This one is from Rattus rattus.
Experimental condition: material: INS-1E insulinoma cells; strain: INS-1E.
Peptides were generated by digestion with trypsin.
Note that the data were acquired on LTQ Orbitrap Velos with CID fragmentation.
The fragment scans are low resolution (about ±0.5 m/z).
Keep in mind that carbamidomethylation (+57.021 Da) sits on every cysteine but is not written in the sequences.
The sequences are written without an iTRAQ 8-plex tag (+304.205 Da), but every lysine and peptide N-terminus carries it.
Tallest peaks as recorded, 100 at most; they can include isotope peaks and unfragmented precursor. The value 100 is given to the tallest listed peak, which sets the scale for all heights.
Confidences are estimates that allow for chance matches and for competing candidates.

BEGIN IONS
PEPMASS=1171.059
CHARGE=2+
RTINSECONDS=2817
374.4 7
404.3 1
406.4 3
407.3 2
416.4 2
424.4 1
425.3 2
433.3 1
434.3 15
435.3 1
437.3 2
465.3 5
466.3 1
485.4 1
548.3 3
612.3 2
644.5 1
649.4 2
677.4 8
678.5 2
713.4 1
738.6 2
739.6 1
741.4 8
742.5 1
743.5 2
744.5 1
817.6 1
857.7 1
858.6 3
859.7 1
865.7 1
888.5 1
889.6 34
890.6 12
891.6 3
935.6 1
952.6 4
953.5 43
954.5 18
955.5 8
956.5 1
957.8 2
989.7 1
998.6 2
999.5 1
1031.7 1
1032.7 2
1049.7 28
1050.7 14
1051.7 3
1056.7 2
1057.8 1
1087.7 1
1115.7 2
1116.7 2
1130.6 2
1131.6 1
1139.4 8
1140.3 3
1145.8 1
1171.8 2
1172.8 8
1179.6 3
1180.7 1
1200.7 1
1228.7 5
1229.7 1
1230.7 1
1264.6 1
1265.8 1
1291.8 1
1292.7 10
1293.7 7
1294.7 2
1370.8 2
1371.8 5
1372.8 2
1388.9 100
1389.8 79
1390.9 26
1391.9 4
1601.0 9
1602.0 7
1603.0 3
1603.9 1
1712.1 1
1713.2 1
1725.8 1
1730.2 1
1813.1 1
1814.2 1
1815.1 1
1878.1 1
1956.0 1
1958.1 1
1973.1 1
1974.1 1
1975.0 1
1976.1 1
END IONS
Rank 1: CM(+15.99)EPDPEIPSTFNSLQR
Certainty: 99%
Theoretical neutral mass: 2340.1033 Da; Cleavages seen: 6 of 16; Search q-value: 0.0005
Fragment matches: 465.3 = b1; 466.3 = b1 13C; 741.4 = b3; 742.5 = b3 13C; 743.5 = y13-H2O++; 952.6 = y8; 953.5 = b5; 954.5 = b5 13C; 1049.7 = y9; 1179.6 = b7; 1180.7 = b7 13C; 1292.7 = b8; 1293.7 = b8 13C; 1370.8 = y12-H2O; 1388.9 = y12; 1601.0 = y14; 1602.0 = y14 13C